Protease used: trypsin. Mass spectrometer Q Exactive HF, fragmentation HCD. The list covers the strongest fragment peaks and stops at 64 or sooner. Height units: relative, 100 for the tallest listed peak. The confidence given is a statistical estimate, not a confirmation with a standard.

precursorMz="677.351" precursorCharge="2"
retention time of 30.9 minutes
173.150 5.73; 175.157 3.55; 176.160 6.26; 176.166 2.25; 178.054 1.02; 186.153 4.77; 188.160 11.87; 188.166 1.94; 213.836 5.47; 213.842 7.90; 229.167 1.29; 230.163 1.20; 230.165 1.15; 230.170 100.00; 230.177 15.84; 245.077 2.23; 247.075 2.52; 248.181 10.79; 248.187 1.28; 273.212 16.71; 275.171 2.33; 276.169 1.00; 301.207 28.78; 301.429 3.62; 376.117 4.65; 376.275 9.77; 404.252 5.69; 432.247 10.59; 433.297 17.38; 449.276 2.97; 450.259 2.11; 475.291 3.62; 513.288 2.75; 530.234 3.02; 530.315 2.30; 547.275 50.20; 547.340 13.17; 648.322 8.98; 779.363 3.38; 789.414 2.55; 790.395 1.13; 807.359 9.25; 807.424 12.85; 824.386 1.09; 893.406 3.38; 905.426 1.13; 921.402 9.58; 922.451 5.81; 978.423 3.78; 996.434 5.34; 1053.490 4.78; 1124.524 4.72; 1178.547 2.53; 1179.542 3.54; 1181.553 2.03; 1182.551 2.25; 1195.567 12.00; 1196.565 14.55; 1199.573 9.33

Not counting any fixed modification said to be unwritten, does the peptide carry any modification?
Yes. To report: a TMT 6/10/11-plex tag on the N-terminus and a TMT 6/10/11-plex tag on K8.

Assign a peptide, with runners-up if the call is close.
(tmt)-AMDEMNGK(tmt)
ID confidence: 99%

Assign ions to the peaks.
* 230.170 = cleaved tag
* 547.275 = b3
* 301.207 = b1
* 433.297 = y2
* 273.212 = a1
* 547.340 = y3
* 807.424 = y5
* 432.247 = b2
* 376.275 = y1
* 921.402 = b6
* 807.359 = b5
* 922.451 = y6
* 404.252 = a2
* 1053.490 = y7
* 376.117 = internal-MDE
* 978.423 = b7
* 779.363 = a5
* 893.406 = a6
* 789.414 = y5-H2O
* 247.075 = internal-MD
* 530.315 = y3-NH3
* 245.077 = internal-DE
* 905.426 = y6-NH3
* 790.395 = y5-NH3

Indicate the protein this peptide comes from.
Heterogeneous nuclear ribonucleoprotein Q (Hnrnpr, Q8VHM5), residues 390 to 397.

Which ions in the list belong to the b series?
b1, b2, b3, b5, b6 and b7.

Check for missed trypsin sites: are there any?
Zero missed sites.

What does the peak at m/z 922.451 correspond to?
The peak at m/z 922.451 is assigned to y6, which represents the last 6 residues (DEMNGK), charge 1+.